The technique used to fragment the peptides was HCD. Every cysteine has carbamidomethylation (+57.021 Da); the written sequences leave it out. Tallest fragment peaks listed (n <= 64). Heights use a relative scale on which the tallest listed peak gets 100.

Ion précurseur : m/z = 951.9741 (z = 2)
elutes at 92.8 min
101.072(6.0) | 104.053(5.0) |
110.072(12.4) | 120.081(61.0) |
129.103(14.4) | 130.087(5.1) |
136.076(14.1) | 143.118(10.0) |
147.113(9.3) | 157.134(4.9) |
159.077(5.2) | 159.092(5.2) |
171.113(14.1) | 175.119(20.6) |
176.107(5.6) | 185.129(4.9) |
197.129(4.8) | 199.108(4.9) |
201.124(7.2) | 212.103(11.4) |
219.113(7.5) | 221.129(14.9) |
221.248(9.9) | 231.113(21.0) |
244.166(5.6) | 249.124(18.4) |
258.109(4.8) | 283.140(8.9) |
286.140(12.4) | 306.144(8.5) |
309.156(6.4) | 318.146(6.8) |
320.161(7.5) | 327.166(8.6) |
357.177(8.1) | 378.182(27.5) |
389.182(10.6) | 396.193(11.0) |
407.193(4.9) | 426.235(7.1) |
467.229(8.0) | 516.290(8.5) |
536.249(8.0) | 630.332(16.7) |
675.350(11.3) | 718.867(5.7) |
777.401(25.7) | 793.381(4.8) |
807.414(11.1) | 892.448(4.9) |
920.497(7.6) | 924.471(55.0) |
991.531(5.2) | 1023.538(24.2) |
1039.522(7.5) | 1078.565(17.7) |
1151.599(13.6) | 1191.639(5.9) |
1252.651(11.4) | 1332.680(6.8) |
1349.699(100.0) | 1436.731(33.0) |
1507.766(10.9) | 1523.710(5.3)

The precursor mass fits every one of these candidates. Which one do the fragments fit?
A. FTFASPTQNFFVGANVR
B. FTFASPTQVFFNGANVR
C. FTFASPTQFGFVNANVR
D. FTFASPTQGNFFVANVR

Answer: B, FTFASPTQVFFNGANVR. b and y ions matched to peaks: 13 for A, 16 for B, 12 for C and 12 for D.

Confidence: 90%
Peak labels:
  101.072 Imm-Q
  120.081 Imm-F
  159.077 int AS
  171.113 int PT-CO
  175.119 y1+
  199.108 int PT
  219.113 int FA
  221.129 a2+
  231.113 b2-H2O+
  249.124 b2+
  286.140 int SPT
  306.144 int FAS
  309.156 int PTQ-H2O
  320.161 int TFA
  327.166 int PTQ
  357.177 int ASPT
  378.182 b3-H2O+
  396.193 b3+
  407.193 int TFAS
  426.235 int PTQV
  467.229 b4+
  516.290 y5+
  536.249 b5-H2O+
  630.332 y6+
  675.350 y12++
  718.867 y13++
  777.401 y7+
  924.471 y8+
  1023.538 y9+
  1151.599 y10+
  1252.651 y11+
  1332.680 y12-NH3+
  1349.699 y12+
  1436.731 y13+
  1507.766 y14+